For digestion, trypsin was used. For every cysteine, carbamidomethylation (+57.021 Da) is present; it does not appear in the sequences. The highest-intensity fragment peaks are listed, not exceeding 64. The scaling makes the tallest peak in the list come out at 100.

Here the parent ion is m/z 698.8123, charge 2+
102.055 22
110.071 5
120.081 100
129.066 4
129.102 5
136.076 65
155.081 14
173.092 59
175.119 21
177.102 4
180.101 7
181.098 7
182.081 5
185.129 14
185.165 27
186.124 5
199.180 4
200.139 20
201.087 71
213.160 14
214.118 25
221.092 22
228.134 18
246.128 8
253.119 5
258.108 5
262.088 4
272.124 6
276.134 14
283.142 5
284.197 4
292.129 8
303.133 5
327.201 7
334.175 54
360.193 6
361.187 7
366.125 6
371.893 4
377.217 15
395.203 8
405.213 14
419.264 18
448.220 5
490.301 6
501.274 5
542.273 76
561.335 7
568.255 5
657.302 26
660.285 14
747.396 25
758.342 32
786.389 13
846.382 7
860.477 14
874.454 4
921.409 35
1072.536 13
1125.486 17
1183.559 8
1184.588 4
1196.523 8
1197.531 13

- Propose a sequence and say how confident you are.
    AEAGFYTN[+0.9840]FGYR: 0.99

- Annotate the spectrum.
  102.06: imm. E
120.08: imm. F
129.07: internal-AG
136.08: imm. Y
173.09: a2
175.12: y1
201.09: b2
221.09: internal-GY
258.11: internal-EAG
272.12: b3
276.13: internal-AGF
395.20: y3
542.27: y4
657.30: y5
758.34: y6
921.41: y7
1125.49: y9
1196.52: y10

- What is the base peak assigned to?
  m/z 120.081 is identified as imm. F, representing the immonium ion of phenylalanine.

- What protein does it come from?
  TonB-dependent receptor (DD776_08165, A0A496J8U4, Helicobacter pylori), residues 163 to 174; the same sequence is also encoded elsewhere (other genes: 14).

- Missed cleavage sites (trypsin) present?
  No, none.

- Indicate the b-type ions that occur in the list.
  b2 and b3.